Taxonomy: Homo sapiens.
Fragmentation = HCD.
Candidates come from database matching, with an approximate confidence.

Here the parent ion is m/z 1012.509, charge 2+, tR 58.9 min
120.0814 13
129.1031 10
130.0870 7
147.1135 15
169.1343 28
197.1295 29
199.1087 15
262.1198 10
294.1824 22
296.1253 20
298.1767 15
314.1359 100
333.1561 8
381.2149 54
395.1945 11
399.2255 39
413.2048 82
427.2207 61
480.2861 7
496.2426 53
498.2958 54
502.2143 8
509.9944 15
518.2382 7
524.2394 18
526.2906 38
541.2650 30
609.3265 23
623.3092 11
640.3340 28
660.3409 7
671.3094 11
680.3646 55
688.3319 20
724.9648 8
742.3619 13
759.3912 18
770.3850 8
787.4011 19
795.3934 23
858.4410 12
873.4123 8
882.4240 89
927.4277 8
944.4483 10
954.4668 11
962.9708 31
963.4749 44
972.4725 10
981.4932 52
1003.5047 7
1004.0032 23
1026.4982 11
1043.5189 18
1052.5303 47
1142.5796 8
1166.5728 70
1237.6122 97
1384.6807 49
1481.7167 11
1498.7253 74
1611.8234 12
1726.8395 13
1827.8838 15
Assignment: VPTDINFANAVSDALDSFK (confidence 99%)
Modified residues: none; Chemical formula: C90H138N22O31; Theoretical neutral mass: 2022.9898 Da; Bond coverage: 18 of 18; Neutral mass: 2023.003 Da; Order not fixed by the main ion series: none
Labelled peaks: 314.1359 int. PTD; 1237.6122 y12; 882.4240 y8; 413.2048 b4; 1498.7253 y14; 1166.5728 y11; 427.2207 int. PTDI; 680.3646 y6; 498.2958 a5; 381.2149 y3; 496.2426 y4; 981.4932 y9; 1384.6807 y13; 1052.5303 y10; 963.4749 y9-H2O; 526.2906 b5; 962.9708 y18++; 541.2650 int. PTDIN; 197.1295 b2; 640.3340 b6; 169.1343 a2; 609.3265 y5; 795.3934 y7; 294.1824 y2; 688.3319 int. PTDINF; 296.1253 int. PTD-H2O; 787.4011 b7; 1043.5189 b10; 147.1135 y1; 1827.8838 y17; 298.1767 b3; 199.1087 int. PT; 120.0814 Imm-F; 1726.8395 y16; 858.4410 b8; 623.3092 b6-NH3; 395.1945 b4-H2O; 954.4668 b9-H2O; 1026.4982 b10-NH3; 129.1031 y1-H2O; 262.1198 int. NF; 333.1561 int. NFA; 1142.5796 b11; 1003.5047 p-H2O++; 130.0870 y1-NH3